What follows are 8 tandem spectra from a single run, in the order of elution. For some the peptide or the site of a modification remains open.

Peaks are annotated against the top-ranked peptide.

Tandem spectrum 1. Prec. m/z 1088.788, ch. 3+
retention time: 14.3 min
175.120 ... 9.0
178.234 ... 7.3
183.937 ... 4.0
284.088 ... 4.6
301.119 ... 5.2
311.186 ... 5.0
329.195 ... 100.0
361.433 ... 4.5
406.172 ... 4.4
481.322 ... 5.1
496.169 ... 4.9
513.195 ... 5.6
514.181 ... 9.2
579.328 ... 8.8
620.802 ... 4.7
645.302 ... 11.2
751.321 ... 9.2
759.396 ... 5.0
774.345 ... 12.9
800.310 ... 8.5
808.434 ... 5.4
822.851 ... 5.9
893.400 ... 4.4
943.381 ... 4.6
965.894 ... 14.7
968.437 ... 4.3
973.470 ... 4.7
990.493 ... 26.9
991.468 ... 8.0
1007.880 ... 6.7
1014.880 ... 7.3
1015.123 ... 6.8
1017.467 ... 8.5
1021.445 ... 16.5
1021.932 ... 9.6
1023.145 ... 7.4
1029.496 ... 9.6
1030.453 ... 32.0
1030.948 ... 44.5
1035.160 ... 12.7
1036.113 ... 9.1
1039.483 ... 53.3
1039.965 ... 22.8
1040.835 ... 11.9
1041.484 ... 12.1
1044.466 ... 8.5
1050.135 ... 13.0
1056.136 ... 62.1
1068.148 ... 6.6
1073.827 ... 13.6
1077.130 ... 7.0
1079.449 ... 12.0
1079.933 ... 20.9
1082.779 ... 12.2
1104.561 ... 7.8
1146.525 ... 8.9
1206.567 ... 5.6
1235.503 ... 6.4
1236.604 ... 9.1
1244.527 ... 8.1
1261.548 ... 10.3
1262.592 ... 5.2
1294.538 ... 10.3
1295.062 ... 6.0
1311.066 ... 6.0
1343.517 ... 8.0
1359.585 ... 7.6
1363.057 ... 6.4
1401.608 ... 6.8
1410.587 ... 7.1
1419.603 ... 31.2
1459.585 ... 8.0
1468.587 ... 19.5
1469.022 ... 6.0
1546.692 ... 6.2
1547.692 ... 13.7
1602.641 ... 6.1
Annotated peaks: y1 at 175.120, y3-H2O at 311.186, y3 at 329.195, b5 at 579.328, y7 at 645.302, y15-H3PO4²⁺ at 751.321, y15²⁺ at 800.310, b7 at 808.434, y10-H3PO4 at 943.381, y19-H3PO4²⁺ at 965.894, y19²⁺ at 1014.880, precursor-H3PO4³⁺ at 1056.136, precursor-H2O³⁺ at 1082.779, b10-NH3 at 1104.561, b11 at 1236.604, b23-H3PO4²⁺ at 1261.548, y25-H3PO4²⁺ at 1294.538, y25²⁺ at 1343.517, y26-H3PO4²⁺ at 1363.057, b27-H3PO4²⁺ at 1419.603, b27-H2O²⁺ at 1459.585, b27²⁺ at 1468.587
Peptide: LSLQHTQQNADGQEDGESERNS[+79.9663]DGSGDPGR, probability 0.60; else LSLQHTQQNADGQEDGES[+79.9663]ERNSDGSGDPGR, probability 0.25
Localization is not certain.
Protein match: Carboxyl-terminal PDZ ligand of neuronal nitric oxide synthase protein (Nos1ap, Q9D3A8)

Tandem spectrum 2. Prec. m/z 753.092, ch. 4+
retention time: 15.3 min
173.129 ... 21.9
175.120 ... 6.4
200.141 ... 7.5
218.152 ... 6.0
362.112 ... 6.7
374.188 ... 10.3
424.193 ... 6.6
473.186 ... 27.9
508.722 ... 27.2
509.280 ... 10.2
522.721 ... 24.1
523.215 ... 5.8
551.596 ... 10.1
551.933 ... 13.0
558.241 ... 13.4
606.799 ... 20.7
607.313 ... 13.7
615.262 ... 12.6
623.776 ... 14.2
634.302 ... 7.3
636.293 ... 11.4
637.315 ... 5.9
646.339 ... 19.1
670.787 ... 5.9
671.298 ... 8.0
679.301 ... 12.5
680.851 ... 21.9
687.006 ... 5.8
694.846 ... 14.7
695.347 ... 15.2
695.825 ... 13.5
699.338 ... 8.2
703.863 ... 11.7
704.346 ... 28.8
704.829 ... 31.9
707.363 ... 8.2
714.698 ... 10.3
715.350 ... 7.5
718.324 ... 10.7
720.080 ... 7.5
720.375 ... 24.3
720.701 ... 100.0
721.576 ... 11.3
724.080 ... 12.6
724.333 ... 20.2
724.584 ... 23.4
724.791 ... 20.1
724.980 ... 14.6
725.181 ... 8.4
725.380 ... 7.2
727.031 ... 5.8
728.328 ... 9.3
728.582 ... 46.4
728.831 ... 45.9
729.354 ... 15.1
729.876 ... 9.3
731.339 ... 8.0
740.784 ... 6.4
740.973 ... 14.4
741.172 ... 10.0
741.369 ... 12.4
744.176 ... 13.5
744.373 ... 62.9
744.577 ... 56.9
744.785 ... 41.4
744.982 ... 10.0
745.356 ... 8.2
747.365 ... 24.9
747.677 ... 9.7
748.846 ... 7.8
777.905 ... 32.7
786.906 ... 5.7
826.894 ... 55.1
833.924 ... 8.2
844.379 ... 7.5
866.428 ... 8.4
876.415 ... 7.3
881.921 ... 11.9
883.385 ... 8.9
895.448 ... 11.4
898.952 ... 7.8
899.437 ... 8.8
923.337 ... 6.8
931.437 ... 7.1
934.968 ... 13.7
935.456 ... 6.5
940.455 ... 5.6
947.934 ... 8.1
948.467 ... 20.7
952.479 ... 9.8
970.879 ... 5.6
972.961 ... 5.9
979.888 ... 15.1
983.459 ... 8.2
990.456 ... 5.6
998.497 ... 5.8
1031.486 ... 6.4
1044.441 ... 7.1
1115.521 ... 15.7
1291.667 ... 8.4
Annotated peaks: y2-H2O at 200.141, y2 at 218.152, int. PPS[+79.9663] at 362.112, b8-H3PO4²⁺ at 424.193, b8²⁺ at 473.186, b9²⁺ at 522.721, y17³⁺ at 551.596, y17³⁺ 13C at 551.933, b10²⁺ at 558.241, b11²⁺ at 615.262, b6-H3PO4 at 636.293, y14²⁺ at 646.339, b12-NH3²⁺ at 670.787, b12²⁺ at 679.301, y15-H3PO4²⁺ at 680.851, precursor-H3PO4⁴⁺ at 728.582, precursor-H3PO4⁴⁺ 13C at 728.831, precursor-NH3⁴⁺ at 748.846, y17-H3PO4²⁺ at 777.905, y17²⁺ at 826.894, y18-H2O²⁺ at 881.921, y9 at 895.448, y19-H3PO4²⁺ at 898.952, y10-NH3 at 935.456, y19²⁺ at 947.934, y10 at 952.479, y20²⁺ at 983.459, b9 at 1044.441, y14 at 1291.667
Peptide: ADHRSS[+79.9663]PNVANQPPS[+79.9663]PGGKGPYTSGTAAK, probability 0.70; else ADHRS[+79.9663]SPNVANQPPS[+79.9663]PGGKGPYTSGTAAK, probability 0.20
Localization is not certain.
Protein match: Afadin (Afdn, Q9QZQ1)

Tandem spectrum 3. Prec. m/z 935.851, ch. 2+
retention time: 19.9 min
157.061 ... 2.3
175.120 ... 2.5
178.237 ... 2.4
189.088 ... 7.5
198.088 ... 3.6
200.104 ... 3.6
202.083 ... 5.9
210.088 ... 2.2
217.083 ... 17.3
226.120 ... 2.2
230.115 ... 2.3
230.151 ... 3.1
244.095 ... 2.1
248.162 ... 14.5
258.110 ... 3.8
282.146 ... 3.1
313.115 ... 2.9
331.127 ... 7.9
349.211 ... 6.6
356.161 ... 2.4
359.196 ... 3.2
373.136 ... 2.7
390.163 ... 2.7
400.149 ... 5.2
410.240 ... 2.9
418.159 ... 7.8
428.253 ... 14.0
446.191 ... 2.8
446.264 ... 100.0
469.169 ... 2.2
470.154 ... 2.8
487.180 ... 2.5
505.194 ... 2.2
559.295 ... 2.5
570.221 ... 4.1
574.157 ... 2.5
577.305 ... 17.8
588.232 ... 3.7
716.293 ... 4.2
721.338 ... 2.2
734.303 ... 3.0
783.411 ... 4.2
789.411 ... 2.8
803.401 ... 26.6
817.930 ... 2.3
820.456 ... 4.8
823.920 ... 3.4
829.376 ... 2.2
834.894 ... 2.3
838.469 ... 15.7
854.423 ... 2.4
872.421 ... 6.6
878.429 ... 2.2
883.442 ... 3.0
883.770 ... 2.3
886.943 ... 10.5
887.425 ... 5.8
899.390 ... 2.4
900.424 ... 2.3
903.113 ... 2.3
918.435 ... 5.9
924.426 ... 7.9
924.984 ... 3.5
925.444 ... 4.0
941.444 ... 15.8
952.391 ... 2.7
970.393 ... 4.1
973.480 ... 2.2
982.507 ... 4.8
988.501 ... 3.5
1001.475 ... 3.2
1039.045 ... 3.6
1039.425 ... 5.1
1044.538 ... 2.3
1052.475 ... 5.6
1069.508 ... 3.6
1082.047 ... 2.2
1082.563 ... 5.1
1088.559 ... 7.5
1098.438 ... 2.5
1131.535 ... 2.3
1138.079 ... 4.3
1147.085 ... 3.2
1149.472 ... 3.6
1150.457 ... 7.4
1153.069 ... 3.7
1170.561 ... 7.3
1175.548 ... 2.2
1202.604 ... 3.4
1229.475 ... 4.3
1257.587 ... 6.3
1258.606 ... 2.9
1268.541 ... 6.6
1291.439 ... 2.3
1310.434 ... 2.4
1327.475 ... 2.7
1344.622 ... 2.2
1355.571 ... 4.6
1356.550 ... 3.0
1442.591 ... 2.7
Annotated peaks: a2 at 189.088, int. NS at 202.083, b2 at 217.083, int. TQ at 230.115, y2-H2O at 230.151, int. EN at 244.095, y2 at 248.162, b3-H2O at 313.115, b3 at 331.127, y3 at 349.211, a4 at 390.163, b4-H2O at 400.149, b4 at 418.159, y4-H2O at 428.253, y4 at 446.264, b5-H2O at 487.180, b5 at 505.194, y5-H2O at 559.295, y5 at 577.305, b6-H2O at 588.232, b7-H2O at 716.293, b7 at 734.303, y7 at 803.401, y8-H3PO4 at 872.421, y8-H2O at 952.391, y8 at 970.393, y9-H3PO4 at 1039.425, y11-H3PO4 at 1268.541, y12-H3PO4 at 1355.571, y13-H3PO4 at 1442.591
Peptide: SENSSTQS[+79.9663]S[+79.9663]PEMPTTK, probability 0.95
Formula: C67H113N19O37P2S; Protein match: Rap1 GTPase-activating protein 1 (Rap1gap, A2ALS5); Residues the ladder does not order: S1-E2, T6-Q7, P10-E11, T15-K16

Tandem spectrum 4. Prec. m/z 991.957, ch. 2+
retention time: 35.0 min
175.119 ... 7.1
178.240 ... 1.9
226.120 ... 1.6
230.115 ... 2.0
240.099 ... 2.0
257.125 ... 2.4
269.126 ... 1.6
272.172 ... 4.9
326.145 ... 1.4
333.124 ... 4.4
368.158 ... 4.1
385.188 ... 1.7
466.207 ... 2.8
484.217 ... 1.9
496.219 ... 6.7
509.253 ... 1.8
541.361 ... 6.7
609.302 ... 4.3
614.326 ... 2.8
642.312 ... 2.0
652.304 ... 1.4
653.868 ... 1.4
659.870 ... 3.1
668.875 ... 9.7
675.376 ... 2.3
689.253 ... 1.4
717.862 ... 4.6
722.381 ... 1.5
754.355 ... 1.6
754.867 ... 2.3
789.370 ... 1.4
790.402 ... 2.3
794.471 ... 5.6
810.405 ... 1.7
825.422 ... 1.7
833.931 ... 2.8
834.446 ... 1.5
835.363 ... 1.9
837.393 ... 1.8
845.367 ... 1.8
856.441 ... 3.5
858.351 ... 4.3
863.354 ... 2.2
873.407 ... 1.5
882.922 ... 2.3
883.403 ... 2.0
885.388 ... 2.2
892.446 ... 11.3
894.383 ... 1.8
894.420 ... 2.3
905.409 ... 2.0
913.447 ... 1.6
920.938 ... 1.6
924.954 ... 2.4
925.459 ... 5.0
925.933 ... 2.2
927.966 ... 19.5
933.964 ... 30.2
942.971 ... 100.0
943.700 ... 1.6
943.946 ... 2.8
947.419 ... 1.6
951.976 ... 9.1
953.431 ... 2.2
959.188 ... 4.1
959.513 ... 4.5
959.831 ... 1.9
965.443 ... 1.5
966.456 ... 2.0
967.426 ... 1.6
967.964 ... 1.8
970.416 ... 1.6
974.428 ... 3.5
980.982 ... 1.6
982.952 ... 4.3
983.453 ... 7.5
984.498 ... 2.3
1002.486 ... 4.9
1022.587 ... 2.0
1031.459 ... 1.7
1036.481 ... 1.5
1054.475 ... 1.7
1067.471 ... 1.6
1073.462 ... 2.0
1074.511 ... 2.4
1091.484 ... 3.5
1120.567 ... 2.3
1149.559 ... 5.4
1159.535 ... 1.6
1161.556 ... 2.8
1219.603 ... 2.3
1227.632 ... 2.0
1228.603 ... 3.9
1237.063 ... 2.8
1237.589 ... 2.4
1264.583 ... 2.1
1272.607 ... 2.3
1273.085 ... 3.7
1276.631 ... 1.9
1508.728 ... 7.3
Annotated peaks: y1 at 175.119, y4 at 541.361, y13-H3PO4²⁺ at 668.875, b8-H2O at 689.253, y13²⁺ at 717.862, y7-H3PO4 at 794.471, y17-H3PO4²⁺ at 833.931, a10 at 835.363, b10-H2O at 845.367, b10 at 863.354, y17²⁺ at 882.922, y7 at 892.446, precursor-H3PO4²⁺ at 942.971, precursor-H2O²⁺ at 982.952, precursor-NH3²⁺ at 983.453, y9-H3PO4 at 1022.587, b12-H2O at 1073.462, b12 at 1091.484, y9 at 1120.567, y10 at 1219.603, y11 at 1276.631
Peptide: SMGTGDSAGVEVPSS[+79.9663]PLRR, probability 0.70; else SMGTGDSAGVEVPS[+79.9663]SPLRR, probability 0.20
Localization is not certain.
Protein match: Zinc finger C3HC-type protein 1 (Zc3hc1, Q80YV2)

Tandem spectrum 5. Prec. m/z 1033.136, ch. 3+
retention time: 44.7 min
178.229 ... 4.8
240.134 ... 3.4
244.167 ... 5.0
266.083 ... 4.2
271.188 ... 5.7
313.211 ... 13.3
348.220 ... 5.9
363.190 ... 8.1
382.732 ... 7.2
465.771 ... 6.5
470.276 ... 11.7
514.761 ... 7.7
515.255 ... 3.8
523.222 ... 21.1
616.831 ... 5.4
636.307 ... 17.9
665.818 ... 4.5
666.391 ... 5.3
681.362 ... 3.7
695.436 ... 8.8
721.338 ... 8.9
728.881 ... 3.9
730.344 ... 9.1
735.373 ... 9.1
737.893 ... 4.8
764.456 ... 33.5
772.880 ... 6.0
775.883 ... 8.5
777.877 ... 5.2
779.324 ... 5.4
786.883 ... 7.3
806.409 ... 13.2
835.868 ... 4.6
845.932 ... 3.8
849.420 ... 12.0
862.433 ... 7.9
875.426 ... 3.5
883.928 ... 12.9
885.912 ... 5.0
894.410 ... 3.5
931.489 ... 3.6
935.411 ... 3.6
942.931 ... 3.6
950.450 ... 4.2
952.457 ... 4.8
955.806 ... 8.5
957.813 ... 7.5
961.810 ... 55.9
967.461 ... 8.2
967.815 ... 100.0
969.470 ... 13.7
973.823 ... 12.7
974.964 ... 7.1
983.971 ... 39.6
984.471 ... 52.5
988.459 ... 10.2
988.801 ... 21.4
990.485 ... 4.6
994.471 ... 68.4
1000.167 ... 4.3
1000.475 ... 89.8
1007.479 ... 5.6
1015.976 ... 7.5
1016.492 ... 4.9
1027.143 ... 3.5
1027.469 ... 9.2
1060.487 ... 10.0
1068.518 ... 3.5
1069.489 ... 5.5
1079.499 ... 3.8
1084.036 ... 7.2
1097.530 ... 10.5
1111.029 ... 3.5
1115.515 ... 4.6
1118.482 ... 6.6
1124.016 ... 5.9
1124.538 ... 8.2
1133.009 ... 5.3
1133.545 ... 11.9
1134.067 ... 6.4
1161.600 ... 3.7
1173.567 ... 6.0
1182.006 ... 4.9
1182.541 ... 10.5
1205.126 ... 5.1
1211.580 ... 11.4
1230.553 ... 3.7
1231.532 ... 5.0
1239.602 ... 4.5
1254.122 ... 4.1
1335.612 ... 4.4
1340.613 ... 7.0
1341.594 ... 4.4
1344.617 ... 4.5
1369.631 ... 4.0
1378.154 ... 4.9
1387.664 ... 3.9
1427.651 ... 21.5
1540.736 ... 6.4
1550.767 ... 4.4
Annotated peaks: b2 at 313.211, b6²⁺ at 348.220, y3 at 363.190, b7-H3PO4²⁺ at 382.732, b9-H3PO4²⁺ at 514.761, y4 at 523.222, y5 at 636.307, b12-H3PO4²⁺ at 665.818, b6 at 695.436, b13-H3PO4²⁺ at 730.344, y6 at 735.373, b7-H3PO4 at 764.456, b13²⁺ at 779.324, b14-H3PO4²⁺ at 786.883, y7 at 806.409, b14²⁺ at 835.868, b7 at 862.433, b16-NH3²⁺ at 935.411, y16²⁺ at 942.931, y8-NH3 at 952.457, y8 at 969.470, precursor-H3PO4³⁺ at 1000.475, b18-H3PO4²⁺ at 1015.976, precursor-H2O³⁺ at 1027.143, precursor-NH3³⁺ at 1027.469, y19-H3PO4²⁺ at 1069.489, y9 at 1097.530, y19²⁺ at 1118.482, b20-H3PO4²⁺ at 1133.009, b20²⁺ at 1182.006, b21-H3PO4²⁺ at 1182.541, y10 at 1211.580, b21²⁺ at 1231.532, y11 at 1340.613, y12 at 1427.651, y13 at 1540.736
Peptide: RRPVSVS[+79.9663]PS[+79.9663]SSQEISENQYAVIC[+57.0215]SEK, probability 0.50; else RRPVSVS[+79.9663]PSSS[+79.9663]QEISENQYAVIC[+57.0215]SEK, probability 0.35; else RRPVSVS[+79.9663]PSS[+79.9663]SQEISENQYAVIC[+57.0215]SEK, probability 0.10
Localization is not certain.
Protein match: Syntaxin-binding protein 5 (Stxbp5, Q8K400)

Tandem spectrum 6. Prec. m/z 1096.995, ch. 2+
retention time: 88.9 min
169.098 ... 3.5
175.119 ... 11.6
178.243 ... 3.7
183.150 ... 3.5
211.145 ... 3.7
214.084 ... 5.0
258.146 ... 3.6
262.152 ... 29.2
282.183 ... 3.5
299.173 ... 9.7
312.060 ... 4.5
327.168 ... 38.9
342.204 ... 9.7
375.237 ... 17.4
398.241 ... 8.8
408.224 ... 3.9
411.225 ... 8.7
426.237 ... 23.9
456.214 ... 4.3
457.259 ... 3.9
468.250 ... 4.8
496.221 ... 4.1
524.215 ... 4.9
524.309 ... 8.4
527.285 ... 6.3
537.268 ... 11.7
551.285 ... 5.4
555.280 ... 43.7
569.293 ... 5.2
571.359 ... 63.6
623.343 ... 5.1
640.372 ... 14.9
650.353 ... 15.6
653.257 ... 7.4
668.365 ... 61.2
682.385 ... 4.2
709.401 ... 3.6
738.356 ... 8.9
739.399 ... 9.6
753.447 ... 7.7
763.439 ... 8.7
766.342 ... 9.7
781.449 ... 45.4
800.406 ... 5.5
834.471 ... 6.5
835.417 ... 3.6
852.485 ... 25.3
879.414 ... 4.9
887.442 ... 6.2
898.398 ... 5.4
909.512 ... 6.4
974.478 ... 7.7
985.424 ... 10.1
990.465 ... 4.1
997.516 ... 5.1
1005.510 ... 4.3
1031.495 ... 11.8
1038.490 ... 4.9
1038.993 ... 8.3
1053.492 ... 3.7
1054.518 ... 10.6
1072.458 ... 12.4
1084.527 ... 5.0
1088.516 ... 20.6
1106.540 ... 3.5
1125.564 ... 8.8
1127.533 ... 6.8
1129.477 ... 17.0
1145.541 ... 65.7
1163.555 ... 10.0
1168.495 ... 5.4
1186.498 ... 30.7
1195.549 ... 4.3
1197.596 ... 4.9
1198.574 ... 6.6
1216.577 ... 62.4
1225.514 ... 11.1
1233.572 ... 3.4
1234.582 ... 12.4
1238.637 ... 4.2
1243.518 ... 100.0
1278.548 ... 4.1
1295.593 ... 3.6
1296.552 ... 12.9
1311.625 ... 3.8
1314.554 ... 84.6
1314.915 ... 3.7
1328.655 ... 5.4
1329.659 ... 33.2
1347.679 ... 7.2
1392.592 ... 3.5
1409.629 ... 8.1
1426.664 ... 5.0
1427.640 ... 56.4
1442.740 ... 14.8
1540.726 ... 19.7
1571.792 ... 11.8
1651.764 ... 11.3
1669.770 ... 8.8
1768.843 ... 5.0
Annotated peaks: y1 at 175.119, b3-H3PO4 at 214.084, y2 at 262.152, int. LAGG at 299.173, b3 at 312.060, b4-H3PO4 at 327.168, int. IVE at 342.204, y3 at 375.237, b5-H3PO4 at 426.237, a5 at 496.221, b5 at 524.215, b6-H3PO4 at 555.280, y5 at 571.359, b6 at 653.257, b7-H3PO4 at 668.365, y6 at 738.356, b7 at 766.342, b8-H3PO4 at 781.449, y7-H3PO4 at 800.406, b9-H3PO4 at 852.485, y8-H3PO4 at 887.442, y7 at 898.398, b10-H3PO4 at 909.512, y9-H3PO4 at 974.478, y8 at 985.424, y10-H3PO4 at 1031.495, y9 at 1072.458, y11-H3PO4 at 1088.516, y10 at 1129.477, y12-H3PO4 at 1145.541, y11-H2O at 1168.495, y11 at 1186.498, y13-H3PO4 at 1216.577, y12-H2O at 1225.514, y12 at 1243.518, b14 at 1295.593, y13-H2O at 1296.552, y13 at 1314.554, y14-H3PO4 at 1329.659, y14-H2O at 1409.629, y14 at 1427.640, y15-H3PO4 at 1442.740, y15 at 1540.726, y16-H3PO4 at 1571.792, y16-H2O at 1651.764, y16 at 1669.770, y17 at 1768.843
Peptide: SGS[+79.9663]IVELLAGGGSSC[+57.0215]S[+79.9663]PVLSR, probability 0.75; else S[+79.9663]GSIVELLAGGGSSC[+57.0215]S[+79.9663]PVLSR, probability 0.25
Localization is not certain.
Protein match: Huntingtin (Htt, P42859)

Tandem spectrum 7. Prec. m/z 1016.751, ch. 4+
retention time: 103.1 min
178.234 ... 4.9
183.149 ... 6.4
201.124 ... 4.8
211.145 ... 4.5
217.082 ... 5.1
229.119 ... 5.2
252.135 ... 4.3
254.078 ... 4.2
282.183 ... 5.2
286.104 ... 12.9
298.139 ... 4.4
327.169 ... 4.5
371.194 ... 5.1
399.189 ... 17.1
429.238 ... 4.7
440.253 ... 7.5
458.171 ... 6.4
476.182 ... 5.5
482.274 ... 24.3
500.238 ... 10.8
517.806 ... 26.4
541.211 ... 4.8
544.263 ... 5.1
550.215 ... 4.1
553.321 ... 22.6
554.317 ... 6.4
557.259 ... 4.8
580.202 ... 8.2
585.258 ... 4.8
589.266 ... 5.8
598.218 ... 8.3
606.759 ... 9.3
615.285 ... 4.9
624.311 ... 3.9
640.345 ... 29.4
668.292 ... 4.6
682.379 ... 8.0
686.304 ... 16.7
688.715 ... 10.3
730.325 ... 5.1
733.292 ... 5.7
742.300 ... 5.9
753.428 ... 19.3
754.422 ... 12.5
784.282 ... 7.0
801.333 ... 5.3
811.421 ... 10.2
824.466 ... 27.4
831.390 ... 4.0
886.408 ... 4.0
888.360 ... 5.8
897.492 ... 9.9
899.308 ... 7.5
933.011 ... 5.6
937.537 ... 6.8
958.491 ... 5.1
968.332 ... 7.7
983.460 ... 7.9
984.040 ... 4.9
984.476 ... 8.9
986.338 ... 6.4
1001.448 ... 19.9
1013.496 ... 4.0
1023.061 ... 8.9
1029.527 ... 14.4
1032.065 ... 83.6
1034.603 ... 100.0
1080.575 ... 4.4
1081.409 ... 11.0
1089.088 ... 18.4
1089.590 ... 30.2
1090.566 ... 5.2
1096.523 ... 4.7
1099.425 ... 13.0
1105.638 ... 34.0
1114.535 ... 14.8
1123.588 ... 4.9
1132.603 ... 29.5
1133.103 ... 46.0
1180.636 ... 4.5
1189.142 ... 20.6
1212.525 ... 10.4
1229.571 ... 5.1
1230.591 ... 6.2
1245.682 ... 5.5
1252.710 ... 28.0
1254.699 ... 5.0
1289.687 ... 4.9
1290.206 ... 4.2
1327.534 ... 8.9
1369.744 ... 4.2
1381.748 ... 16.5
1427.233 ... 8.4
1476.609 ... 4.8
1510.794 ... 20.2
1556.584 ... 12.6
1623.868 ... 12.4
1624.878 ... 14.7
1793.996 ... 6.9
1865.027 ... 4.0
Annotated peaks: int. PI-CO at 183.149, int. SL at 201.124, int. PI at 211.145, b2 at 217.082, int. LD at 229.119, int. API at 282.183, b3-H3PO4 at 286.104, int. PTAG at 327.169, b4-H3PO4 at 399.189, int. DSLL at 429.238, int. PTAGL at 440.253, int. LDC[+57.0215]S at 476.182, y4 at 482.274, b5-H3PO4 at 500.238, y10²⁺ at 517.806, y11²⁺ at 553.321, b6-H3PO4 at 557.259, b5-H2O at 580.202, b5 at 598.218, y6 at 640.345, y13-H2O²⁺ at 682.379, b7-H3PO4 at 686.304, y7 at 753.428, b7 at 784.282, b8-H3PO4 at 801.333, y8 at 824.466, b9-H3PO4 at 888.360, y17²⁺ at 897.492, b8 at 899.308, y18²⁺ at 933.011, b9-H2O at 968.332, b9 at 986.338, b10-H3PO4 at 1001.448, y20-H2O²⁺ at 1023.061, y20²⁺ at 1032.065, y10 at 1034.603, y21-NH3²⁺ at 1080.575, b10-H2O at 1081.409, y21²⁺ at 1089.088, y21²⁺ 13C at 1089.590, b10 at 1099.425, y11 at 1105.638, b11-H3PO4 at 1114.535, y22-H2O²⁺ at 1123.588, y22²⁺ at 1132.603, y22²⁺ 13C at 1133.103, y23-NH3²⁺ at 1180.636, y23²⁺ at 1189.142, b12-H3PO4 at 1229.571, y24²⁺ at 1245.682, y12 at 1252.710, b12 at 1327.534, y13 at 1381.748, b14-H3PO4 at 1476.609, y14 at 1510.794, b14-H2O at 1556.584, y15 at 1623.868, y15 13C at 1624.878, y17 at 1793.996, y18 at 1865.027
Peptide: TDS[+79.9663]LTGEDSLLDC[+57.0215]SLLSNPTAGLLEEFAPIALSAPTHK, probability 0.95
Formula: C173H280N43O65PS; Protein match: AP2-associated protein kinase 1 (Aak1, Q3UHJ0); Residues the ladder does not order: T1-D2, S3-T5, G6-E7, L11-D12, C13-S14, P19-T20, G22-L23, P29-I30, S33-A34, P35-K38

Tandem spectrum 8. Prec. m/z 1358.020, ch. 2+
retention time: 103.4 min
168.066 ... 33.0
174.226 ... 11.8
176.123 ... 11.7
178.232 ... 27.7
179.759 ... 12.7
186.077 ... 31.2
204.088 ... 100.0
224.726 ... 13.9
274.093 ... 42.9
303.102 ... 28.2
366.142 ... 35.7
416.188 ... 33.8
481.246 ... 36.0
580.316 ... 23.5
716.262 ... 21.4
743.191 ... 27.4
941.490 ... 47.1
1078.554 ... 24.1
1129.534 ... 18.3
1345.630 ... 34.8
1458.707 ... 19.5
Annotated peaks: y4 at 481.246, y5 at 580.316, y9 at 1129.534, y11 at 1345.630, y12 at 1458.707
Peptide: [+42.0106]-S[+79.9663]GS[+79.9663]YDEASEEITDSFWEVGNYK, probability 0.45; else [+42.0106]-S[+79.9663]GSY[+79.9663]DEASEEITDSFWEVGNYK, probability 0.15; else [+42.0106]-S[+79.9663]GSYDEAS[+79.9663]EEITDSFWEVGNYK, probability 0.15; else [+42.0106]-SGS[+79.9663]Y[+79.9663]DEASEEITDSFWEVGNYK, probability 0.05
Localization is not certain.

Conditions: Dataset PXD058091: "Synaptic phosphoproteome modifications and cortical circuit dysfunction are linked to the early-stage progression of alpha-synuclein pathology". Sampled organism(s): Mus musculus. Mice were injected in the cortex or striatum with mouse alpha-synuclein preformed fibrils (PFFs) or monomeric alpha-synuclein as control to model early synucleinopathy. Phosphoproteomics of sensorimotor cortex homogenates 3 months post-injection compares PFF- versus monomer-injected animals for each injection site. Sample conditions: strain: C57; material: sensorimotor cortex homogenate; treatment: alpha-synuclein preformed fibrils; time: 3 months post-injection; extract: phosphopeptide enrichment (PolyMAC). Proteins were subjected to digestion with trypsin. Instrument and fragmentation method: Orbitrap Fusion Lumos, HCD.